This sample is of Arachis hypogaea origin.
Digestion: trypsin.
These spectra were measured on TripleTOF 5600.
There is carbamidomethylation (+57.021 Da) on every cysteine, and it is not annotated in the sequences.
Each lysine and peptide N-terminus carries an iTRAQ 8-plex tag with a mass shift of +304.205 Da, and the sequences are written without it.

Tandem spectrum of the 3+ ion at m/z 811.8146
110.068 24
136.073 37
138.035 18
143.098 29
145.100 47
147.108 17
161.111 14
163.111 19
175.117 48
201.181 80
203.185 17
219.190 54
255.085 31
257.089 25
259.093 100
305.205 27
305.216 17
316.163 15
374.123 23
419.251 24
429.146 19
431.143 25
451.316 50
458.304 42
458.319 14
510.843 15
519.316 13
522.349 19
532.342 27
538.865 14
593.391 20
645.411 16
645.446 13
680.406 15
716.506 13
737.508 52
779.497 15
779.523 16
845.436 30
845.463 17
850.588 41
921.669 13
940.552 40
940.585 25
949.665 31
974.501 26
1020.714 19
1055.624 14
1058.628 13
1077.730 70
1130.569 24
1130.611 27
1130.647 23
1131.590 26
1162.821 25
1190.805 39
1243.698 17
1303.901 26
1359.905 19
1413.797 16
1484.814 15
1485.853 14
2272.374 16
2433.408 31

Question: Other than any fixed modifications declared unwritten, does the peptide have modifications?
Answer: No, there is none to report.

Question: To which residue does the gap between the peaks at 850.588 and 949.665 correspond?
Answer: A gap of 99.077 fits valine (V), residue mass 99.068.

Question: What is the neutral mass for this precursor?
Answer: Take the m/z, subtract 1.00728, multiply what remains by 3, and you get 2432.422 Da.

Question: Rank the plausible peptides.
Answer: KLVAGLLGVESGQDAVIR - very high, 99%

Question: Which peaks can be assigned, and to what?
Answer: {"y1": 175.117, "y4": 458.304, "y8": 845.436, "y9": 974.501, "y11": 1130.569, "y14": 1413.797, "y15": 1484.814, "b1": 737.508, "b2": 850.588, "b3": 949.665, "b4": 1020.714, "b5": 1077.730, "b6": 1190.805, "b7": 1303.901, "a3": 921.669}